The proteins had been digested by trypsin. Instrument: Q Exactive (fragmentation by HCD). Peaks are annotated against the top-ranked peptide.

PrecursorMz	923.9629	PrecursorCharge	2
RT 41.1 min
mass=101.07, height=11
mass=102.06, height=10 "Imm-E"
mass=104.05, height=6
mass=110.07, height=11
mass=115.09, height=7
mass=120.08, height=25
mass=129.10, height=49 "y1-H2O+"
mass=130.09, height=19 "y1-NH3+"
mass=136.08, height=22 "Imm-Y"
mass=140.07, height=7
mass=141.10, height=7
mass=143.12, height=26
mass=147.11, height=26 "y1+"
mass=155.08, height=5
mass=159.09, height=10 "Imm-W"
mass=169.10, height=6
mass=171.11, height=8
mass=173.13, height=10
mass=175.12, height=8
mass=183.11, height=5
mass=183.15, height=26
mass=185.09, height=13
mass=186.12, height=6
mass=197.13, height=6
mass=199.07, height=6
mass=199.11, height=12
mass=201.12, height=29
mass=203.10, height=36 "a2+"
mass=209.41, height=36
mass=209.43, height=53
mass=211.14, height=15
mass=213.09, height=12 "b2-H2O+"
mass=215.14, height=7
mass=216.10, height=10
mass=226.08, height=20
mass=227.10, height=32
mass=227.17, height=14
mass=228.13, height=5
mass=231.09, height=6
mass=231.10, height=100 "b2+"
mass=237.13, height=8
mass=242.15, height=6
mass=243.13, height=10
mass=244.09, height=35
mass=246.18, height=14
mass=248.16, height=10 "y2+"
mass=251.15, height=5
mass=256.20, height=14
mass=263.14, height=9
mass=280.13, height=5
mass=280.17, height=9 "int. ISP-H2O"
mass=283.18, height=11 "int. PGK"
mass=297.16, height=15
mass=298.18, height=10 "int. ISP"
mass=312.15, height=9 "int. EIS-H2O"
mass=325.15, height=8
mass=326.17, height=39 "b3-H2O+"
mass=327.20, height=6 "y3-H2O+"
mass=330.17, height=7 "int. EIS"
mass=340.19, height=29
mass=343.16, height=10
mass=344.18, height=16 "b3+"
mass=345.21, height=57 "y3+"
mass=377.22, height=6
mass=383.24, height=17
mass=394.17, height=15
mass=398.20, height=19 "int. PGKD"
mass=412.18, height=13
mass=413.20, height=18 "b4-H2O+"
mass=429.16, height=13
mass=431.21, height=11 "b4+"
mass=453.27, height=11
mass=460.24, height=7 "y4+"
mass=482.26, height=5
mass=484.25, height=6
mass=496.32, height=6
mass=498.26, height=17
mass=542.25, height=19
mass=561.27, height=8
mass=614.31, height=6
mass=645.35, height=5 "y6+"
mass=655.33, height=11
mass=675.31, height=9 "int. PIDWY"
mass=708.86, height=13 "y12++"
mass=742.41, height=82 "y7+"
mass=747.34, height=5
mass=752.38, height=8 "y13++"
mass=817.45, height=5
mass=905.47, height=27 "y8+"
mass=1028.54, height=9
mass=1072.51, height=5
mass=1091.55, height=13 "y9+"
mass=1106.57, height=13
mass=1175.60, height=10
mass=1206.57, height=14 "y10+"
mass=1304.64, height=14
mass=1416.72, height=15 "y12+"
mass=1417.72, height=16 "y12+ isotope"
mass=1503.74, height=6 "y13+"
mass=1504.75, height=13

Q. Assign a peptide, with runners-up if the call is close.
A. TEISPIDWYPGKDPTK (0.99)

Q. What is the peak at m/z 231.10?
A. m/z 231.10 is labelled b2+, which refers to the first 2 residues (TE), charge 1+.